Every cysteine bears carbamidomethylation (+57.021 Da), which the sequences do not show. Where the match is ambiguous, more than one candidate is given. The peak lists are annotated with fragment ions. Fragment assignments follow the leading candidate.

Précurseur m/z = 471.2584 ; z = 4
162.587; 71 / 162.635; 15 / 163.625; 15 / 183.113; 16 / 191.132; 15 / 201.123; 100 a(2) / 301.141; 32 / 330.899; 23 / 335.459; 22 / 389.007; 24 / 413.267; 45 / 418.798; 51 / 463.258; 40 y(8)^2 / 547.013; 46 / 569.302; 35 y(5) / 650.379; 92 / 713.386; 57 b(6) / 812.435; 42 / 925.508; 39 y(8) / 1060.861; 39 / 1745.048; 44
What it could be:
1. DLKLENLMLDKDGHIK	90%
Chemical formula: C82H140N22O26S
Intensity explained: 31%
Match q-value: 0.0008

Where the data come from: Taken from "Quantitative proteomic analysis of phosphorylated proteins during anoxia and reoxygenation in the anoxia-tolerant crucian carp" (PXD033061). Sample source (organism): Carassius carassius. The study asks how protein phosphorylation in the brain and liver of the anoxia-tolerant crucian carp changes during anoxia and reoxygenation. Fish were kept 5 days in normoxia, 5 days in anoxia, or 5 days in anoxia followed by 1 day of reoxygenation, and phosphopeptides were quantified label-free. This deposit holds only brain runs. Conditions of this sample: material: brain; extract: phosphopeptides (TiO2 enrichment). enzyme=trypsin. Spectrometer: Q Exactive.